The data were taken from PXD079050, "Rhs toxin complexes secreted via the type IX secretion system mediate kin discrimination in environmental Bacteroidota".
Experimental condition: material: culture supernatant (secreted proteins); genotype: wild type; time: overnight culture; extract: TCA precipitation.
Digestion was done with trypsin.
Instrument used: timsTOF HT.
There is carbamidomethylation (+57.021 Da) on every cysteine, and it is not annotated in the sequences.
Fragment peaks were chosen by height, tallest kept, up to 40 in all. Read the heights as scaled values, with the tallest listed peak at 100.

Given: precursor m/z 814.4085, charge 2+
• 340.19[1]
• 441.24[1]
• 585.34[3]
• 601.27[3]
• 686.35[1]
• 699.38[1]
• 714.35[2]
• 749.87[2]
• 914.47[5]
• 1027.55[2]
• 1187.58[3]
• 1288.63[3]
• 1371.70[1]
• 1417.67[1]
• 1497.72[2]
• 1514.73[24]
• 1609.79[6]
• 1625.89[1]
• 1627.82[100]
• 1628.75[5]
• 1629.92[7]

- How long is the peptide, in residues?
  Residue count: 14.

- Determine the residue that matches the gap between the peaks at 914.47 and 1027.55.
  The gap amounts to 113.08; the matching residue is leucine or isoleucine (L/I) at residue mass 113.08.

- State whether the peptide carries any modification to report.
  The answer is no.

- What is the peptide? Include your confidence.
    IPETCITNNPEIAR [almost certain, 99%]

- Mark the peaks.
  - 585.34: y5
- 699.38: y6
- 914.47: y8
- 1027.55: y9
- 1187.58: y10
- 1288.63: y11
- 1417.67: y12
- 1514.73: y13
- 340.19: b3
- 441.24: b4
- 601.27: b5
- 714.35: b6
- 1497.72: y13-NH3
- 686.35: a6
- 1627.82: parent

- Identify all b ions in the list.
  b3, b4, b5 and b6.

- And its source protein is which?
  MvdD family ATP-grasp ribosomal peptide maturase (D1632_07820, A0A3M7L9R2), residues 142 to 155.

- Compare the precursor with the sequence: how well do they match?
  Since the calculated m/z is 814.4091, the error works out to -0.7 ppm.